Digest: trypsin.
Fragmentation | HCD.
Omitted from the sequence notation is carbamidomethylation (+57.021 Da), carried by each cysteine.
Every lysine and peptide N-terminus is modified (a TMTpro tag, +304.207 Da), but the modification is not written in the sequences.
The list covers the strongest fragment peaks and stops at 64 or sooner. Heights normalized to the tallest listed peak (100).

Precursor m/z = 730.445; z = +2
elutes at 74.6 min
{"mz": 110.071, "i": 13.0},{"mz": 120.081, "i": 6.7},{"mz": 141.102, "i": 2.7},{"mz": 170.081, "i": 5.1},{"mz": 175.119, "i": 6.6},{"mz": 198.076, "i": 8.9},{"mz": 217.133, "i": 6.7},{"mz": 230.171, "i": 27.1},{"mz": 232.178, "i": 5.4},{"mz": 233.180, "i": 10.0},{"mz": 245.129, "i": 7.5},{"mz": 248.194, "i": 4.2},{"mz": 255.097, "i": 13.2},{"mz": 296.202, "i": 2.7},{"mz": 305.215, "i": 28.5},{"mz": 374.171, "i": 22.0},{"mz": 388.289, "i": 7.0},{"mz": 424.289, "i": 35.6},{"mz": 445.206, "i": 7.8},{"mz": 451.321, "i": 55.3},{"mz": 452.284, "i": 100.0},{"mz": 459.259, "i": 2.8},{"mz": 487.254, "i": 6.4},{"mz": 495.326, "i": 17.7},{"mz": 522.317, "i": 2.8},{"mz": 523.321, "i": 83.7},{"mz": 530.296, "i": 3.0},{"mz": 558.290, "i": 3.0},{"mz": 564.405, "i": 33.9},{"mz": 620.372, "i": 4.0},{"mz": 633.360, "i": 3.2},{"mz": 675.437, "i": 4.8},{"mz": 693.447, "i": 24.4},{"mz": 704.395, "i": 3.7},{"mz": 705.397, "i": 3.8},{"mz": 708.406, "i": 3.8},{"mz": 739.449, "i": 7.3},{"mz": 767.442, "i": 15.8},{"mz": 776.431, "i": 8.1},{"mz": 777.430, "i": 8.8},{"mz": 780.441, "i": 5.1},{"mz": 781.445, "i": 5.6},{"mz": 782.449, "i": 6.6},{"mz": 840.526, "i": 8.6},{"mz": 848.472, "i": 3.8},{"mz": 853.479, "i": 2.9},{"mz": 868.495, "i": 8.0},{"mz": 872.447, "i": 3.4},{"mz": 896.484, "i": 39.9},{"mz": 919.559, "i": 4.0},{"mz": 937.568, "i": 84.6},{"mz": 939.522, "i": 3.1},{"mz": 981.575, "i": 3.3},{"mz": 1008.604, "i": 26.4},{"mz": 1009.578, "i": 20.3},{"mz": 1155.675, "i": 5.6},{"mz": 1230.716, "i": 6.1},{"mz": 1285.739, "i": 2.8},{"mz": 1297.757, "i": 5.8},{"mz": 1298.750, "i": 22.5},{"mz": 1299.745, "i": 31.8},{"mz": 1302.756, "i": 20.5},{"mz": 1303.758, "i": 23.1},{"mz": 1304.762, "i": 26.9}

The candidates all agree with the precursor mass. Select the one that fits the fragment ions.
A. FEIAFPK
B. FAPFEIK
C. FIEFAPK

B - FAPFEIK.

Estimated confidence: 99%
Identified fragments: 120.081: F immonium; 217.133: internal PF-CO; 245.129: internal PF; 305.215: cleaved tag; 374.171: internal PFE; 424.289: a1; 445.206: internal APFE; 451.321: y1; 452.284: b1; 487.254: internal PFEI; 495.326: a2; 523.321: b2; 564.405: y2; 620.372: b3; 675.437: y3-H2O; 693.447: y3; 739.449: a4; 767.442: b4; 868.495: a5; 896.484: b5; 919.559: y5-H2O; 937.568: y5; 981.575: a6; 1008.604: y6; 1009.578: b6